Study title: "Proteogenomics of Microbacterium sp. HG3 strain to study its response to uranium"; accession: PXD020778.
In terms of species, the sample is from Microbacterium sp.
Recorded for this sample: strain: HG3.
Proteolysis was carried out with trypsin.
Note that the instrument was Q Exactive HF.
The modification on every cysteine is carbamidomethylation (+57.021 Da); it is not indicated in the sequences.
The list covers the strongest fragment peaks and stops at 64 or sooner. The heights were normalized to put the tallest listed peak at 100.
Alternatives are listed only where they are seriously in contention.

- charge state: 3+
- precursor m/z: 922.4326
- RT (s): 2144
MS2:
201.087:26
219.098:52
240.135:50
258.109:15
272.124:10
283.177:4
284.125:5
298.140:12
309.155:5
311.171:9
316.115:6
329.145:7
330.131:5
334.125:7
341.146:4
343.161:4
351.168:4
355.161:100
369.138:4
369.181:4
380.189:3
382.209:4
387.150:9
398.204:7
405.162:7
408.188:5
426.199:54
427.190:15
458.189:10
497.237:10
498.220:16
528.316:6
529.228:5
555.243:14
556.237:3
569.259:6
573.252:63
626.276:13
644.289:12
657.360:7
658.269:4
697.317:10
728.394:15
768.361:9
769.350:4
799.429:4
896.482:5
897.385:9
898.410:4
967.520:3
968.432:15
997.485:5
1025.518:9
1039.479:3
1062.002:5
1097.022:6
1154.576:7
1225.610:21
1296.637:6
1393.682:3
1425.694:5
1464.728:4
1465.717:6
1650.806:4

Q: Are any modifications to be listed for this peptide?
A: No, nothing to report.

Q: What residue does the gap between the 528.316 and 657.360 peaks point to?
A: The two peaks differ by 129.044; this matches glutamate (E), residue mass 129.043.

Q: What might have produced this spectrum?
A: AEKKAEAPAEEAPAAADAEAAEAPAADAE
Confidence in the match: 0.99

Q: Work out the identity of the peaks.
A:
219.098: y2
334.125: y3
405.162: y4
573.252: y6
644.289: y7
201.087: b2
528.316: b5
657.360: b6
728.394: b7
896.482: b9
1025.518: b10
1154.576: b11
1225.610: b12
1393.682: b14
1464.728: b15
1650.806: b17
1097.022: b23^2
316.115: y3-18
387.150: y4-18
458.189: y5-18
555.243: y6-18
626.276: y7-18
897.385: y10-18
311.171: b3-18
240.135: int(APA)
258.109: int(AAD)
272.124: int(AEA)
298.140: int(EAP)
329.145: int(AAAD)
330.131: int(AEE)
343.161: int(AEAA)
355.161: int(PAAD)
426.199: int(PAAAD)
497.237: int(PAAADA)
498.220: int(PAEEA)